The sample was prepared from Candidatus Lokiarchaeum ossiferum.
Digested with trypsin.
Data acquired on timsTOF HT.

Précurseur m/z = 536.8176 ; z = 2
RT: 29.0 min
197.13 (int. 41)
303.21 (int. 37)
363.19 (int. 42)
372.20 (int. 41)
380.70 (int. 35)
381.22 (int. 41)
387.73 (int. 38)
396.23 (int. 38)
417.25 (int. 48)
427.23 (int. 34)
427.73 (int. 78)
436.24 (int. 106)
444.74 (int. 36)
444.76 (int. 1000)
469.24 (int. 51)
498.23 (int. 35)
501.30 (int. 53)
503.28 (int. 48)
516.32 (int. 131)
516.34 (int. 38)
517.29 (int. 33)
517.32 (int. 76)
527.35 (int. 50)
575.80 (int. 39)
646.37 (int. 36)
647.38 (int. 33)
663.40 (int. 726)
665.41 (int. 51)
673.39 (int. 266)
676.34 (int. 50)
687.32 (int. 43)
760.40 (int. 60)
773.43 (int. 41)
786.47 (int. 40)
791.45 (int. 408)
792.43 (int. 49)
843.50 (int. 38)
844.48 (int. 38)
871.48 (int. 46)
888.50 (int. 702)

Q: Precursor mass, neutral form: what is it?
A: (m/z − 1.00728) × 2 = 1071.621 Da.

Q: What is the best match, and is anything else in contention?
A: ALPQFVNRK
Conf.: 99%

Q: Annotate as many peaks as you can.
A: y2 303.21, y6++ 396.23, y3 417.25, y7-NH3++ 436.24, y7++ 444.76, y8++ 501.30, y4 516.32, int(FVNR) 517.29, y5-NH3 646.37, y5 663.40, y6 791.45, y7-NH3 871.48, y7 888.50

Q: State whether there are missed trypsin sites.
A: n = 1; after R8.

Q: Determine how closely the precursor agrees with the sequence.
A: Expected m/z 536.8167; deviation +1.6 ppm.

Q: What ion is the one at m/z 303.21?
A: m/z 303.21 is y2: the last 2 residues (RK), charge 1+.